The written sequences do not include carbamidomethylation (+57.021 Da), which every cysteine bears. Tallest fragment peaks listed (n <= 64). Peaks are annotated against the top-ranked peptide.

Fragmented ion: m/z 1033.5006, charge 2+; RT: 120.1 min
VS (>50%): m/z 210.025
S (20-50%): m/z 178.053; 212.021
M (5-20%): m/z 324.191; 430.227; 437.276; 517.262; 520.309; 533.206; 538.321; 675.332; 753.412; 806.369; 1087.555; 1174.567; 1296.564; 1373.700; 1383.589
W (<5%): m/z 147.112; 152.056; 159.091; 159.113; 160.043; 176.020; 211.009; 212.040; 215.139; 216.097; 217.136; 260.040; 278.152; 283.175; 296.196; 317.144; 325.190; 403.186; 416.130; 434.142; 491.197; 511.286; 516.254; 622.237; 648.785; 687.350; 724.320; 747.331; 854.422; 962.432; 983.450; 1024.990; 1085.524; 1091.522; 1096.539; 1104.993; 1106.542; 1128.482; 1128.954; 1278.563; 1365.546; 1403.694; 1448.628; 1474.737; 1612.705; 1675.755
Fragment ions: 147.112: y1, 278.152: y2, 1091.522: y9, 1373.700: y12, 687.350: y12 2+, 1474.737: y13, 724.320: b13 2+, 1675.755: b15, 217.136: a2
Matches: {"MLDTMTPGKDIEDVEIMK": 0.90}
Modifications: none
Share of listed intensity explained: 9%
Cleavages seen: 7 of 17
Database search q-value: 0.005
Protein match: Spectrin beta chain (beta-Spec, Q00963)
Protein's organism: Drosophila melanogaster

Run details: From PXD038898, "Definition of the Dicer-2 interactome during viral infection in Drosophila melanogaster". The specimen is from Drosophila melanogaster. Sample conditions: material: whole adult flies; extract: anti-GFP immunoprecipitate. The enzyme used for digestion was trypsin. Note that the instrument was Q Exactive.